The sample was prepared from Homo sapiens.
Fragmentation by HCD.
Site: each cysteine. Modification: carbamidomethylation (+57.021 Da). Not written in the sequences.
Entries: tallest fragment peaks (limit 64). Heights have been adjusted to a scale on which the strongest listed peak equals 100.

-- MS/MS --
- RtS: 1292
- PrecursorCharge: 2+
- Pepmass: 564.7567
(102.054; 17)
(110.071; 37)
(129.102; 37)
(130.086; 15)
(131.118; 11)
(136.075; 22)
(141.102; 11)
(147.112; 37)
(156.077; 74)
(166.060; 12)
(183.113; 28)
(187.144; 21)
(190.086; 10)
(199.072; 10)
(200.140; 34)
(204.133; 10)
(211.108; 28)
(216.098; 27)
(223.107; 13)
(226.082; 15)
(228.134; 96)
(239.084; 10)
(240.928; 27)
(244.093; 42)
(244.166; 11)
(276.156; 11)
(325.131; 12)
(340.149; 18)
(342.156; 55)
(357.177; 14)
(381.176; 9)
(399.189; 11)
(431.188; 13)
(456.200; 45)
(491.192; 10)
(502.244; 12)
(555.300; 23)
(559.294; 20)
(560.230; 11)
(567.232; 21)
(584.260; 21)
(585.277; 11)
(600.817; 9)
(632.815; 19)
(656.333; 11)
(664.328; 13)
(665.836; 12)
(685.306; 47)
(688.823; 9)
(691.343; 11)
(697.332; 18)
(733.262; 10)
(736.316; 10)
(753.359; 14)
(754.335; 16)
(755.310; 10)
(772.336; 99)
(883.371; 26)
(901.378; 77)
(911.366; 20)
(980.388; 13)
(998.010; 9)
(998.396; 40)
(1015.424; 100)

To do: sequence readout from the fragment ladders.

For the precursor at m/z 564.7567 in charge state 2+, the neutral mass is 1127.499 Da.

The y-ion series, read from the C-terminus, with a start of 19.018 (water plus a proton):
y1 156.077: +137.059 = H
y2 342.156: +186.079 = W
y3 456.200: +114.044 = N
y4 584.260: +128.060 = Q
y5 685.306: +101.046 = T
y6 772.336: +87.030 = S
y7 901.378: +129.042 = E
y8 1015.424: +114.046 = N
Last y ion to whole peptide (MH+): 113.08 = L/I

Take a proton (1.007) as the start and read the b series from the N-terminus:
b2 228.134: +227.127 = a gap that may be A + R, or L/I + N, or Q + V (this step gives no order)
b3 357.177: +129.043 = E

We match the spectrum to INESTQNWH, calculated mass 1127.500 Da. Note that the steps do not separate L from I.

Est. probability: 0.99
Fragment matches:
y(8): 1015.42
y(6): 772.34
b(2): 228.13
y(7): 901.38
y(1): 156.08
y(2): 342.16
y(5): 685.31
y(3): 456.20
int. NE: 244.09
y(8)-17: 998.40
Imm-H: 110.07
a(2): 200.14
b(2)-17: 211.11
int. NE-28: 216.10
y(7)-18: 883.37
y(4): 584.26
y(4)-17: 567.23
b(3)-17: 340.15
Imm-E: 102.05
int. NE-18: 226.08
b(3): 357.18
int. STQN: 431.19
y(6)-17: 755.31